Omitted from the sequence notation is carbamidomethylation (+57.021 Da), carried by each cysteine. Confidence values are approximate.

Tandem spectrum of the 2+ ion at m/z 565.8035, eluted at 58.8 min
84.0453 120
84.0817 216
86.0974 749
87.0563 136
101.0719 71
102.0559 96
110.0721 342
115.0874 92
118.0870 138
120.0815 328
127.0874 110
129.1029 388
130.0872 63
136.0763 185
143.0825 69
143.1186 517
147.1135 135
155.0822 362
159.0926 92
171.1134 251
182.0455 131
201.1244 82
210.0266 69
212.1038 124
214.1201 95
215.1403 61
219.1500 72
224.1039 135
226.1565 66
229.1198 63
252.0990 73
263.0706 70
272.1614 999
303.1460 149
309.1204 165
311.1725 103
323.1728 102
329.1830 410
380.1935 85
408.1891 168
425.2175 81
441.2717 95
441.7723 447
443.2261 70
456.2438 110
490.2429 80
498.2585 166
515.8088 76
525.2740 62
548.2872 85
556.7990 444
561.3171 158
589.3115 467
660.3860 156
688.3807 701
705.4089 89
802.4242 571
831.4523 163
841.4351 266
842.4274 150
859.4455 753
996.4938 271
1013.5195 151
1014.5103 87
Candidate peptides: {"ARDFVVNGPGV": "99%"}
Molecular formula: C50H79N15O15 | Precursor error: +3.9 ppm | Backbone bonds with an ion: 6 of 10 | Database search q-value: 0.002 | Measured neutral mass: 1129.592 Da | Order taken from the database: A1-F4, P9-G10
Annotation: [(272.1614, "y3"), (859.4455, "b8"), (688.3807, "b6"), (802.4242, "b7"), (589.3115, "b5"), (556.7990, "precursor-H2O 2+"), (329.1830, "y4"), (155.0822, "internal-GP"), (120.0815, "immonium F"), (996.4938, "b10-NH3"), (841.4351, "b8-H2O"), (498.2585, "b10-H2O 2+"), (831.4523, "a8"), (561.3171, "a5"), (660.3860, "a6"), (1013.5195, "b10"), (118.0870, "y1"), (87.0563, "immonium N"), (212.1038, "internal-GPG"), (127.0874, "internal-GP-CO"), (311.1725, "y4-H2O"), (214.1201, "internal-VN"), (490.2429, "b4"), (443.2261, "y5"), (525.2740, "y6-NH3")]

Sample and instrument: The enzyme used for digestion was trypsin. Spectra were acquired by HCD fragmentation; the instrument was Q Exactive.